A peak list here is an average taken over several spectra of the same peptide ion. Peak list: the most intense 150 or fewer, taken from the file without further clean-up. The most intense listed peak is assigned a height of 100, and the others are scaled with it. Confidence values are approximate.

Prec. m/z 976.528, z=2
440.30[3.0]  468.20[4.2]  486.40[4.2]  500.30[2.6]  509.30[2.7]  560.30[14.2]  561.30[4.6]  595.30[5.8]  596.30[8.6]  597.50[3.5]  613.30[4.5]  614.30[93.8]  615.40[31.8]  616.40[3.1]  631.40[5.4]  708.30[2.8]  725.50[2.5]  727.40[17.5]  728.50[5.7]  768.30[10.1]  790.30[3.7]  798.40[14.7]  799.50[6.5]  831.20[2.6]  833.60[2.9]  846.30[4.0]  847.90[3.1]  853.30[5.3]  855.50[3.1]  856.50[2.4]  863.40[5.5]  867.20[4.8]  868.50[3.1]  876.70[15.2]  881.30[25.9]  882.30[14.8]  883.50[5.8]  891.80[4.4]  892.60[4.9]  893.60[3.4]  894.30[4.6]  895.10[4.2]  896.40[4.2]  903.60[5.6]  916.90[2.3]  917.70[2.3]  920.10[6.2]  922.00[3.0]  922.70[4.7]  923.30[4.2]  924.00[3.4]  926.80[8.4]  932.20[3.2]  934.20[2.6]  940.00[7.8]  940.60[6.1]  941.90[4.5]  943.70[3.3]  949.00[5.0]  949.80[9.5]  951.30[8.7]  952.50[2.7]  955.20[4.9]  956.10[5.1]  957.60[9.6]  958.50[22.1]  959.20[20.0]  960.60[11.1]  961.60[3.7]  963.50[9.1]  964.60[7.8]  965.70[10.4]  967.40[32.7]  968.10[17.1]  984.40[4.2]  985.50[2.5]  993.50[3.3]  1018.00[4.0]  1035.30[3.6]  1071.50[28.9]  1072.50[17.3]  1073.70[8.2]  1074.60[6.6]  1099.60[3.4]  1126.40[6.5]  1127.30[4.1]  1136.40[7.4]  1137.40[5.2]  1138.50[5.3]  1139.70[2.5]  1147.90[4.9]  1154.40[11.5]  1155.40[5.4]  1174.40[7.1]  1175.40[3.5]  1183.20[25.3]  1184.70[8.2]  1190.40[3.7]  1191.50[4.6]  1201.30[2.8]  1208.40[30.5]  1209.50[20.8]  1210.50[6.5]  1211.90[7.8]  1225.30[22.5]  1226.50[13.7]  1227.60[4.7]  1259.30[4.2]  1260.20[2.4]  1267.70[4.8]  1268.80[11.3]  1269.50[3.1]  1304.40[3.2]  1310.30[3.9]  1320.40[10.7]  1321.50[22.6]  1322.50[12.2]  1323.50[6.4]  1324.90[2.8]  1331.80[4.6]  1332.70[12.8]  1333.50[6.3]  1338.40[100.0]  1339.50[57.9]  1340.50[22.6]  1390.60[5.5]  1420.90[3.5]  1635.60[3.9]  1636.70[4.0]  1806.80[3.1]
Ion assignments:
* 614.30 = y6+
* 727.40 = y7+ +I
* 798.40 = y8+ +A
* 984.40 = y9+ +W
* 1071.50 = y10+ +S
* 1208.40 = y11+ +H
* 1321.50 = y12+ +L
* 768.30 = y14++ +DV
* 876.70 = y16++ +SE
* 881.30 = b8+
* 1154.40 = b10+ +SW
* 1225.30 = b11+ +A
* 1338.40 = b12+ +I
* 1635.60 = b15+ +PSL
* 1190.40 = y11-H2O+
* 1191.50 = y11-NH3+
* 1136.40 = b10-H2O+
* 1320.40 = b12-H2O+
* 853.30 = a8+
* 967.40 = precursor-H2O++
* 615.40 = y6+ iso1
* 728.50 = y7+ iso1
* 799.50 = y8+ iso1
* 882.30 = b8+ iso1
* 985.50 = y9+ iso1
* 1072.50 = y10+ iso1
* 1137.40 = b10-H2O+ iso1
* 1155.40 = b10+ iso1
* 1209.50 = y11+ iso1
* 1226.50 = b11+ iso1
* 1322.50 = y12+ iso1
* 1339.50 = b12+ iso1
* 1636.70 = b15+ iso1
Proposed peptide: ISSEDVLHSWAIPSLGLK
Estimated confidence: very high
Molecular formula: C89H142N22O27
Calculated monoisotopic mass: 1951.0415 Da
Explained intensity: 54%

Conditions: Taxonomy: Rattus norvegicus. Fragmentation mode: CID. Fragments were measured at unit resolution, so match them within 0.5 m/z.